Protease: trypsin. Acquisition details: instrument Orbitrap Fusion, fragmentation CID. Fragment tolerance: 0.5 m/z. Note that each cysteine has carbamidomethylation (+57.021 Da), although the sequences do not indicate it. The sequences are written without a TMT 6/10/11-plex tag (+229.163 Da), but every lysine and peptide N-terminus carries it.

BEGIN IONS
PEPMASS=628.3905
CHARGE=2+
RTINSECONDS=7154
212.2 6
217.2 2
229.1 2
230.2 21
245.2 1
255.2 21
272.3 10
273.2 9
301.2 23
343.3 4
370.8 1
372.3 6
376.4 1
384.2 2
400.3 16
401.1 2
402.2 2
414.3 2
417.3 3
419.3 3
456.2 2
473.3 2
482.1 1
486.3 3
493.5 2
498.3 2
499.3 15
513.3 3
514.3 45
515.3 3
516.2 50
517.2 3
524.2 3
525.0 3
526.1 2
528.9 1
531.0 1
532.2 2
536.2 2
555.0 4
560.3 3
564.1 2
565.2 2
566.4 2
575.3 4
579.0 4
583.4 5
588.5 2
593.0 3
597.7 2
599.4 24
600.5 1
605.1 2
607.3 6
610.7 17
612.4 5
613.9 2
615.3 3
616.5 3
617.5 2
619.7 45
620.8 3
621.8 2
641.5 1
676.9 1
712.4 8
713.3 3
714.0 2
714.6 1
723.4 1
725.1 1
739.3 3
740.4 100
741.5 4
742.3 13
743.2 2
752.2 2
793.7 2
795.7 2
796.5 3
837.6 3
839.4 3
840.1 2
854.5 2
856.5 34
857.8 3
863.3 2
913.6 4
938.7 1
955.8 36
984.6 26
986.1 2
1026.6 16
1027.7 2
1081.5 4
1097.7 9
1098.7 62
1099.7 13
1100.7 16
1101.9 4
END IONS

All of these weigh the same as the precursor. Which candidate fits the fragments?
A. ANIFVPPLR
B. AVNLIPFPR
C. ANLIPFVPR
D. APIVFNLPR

Option: B; peptide: AVNLIPFPR. Matched b and y ions by option: 4 for A, 13 for B, 8 for C and 7 for D.

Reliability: secure, 99%
Peaks accounted for: y2-NH3 (255.2) | y2 (272.3) | b1 (301.2) | a2 (372.3) | b2 (400.3) | y3-NH3 (402.2) | y3 (419.3) | a3 (486.3) | y4-NH3 (499.3) | b3 (514.3) | b3 isotope (515.3) | y4 (516.2) | y4 isotope (517.2) | a4 (599.4) | y5-NH3 (612.4) | precursor-H2O++ (619.7) | b5 (740.4) | b5 isotope (741.5) | y6 (742.3) | y6 isotope (743.2) | b6 (837.6) | y7 (856.5) | y8 (955.8) | b7 (984.6) | b8 (1081.5)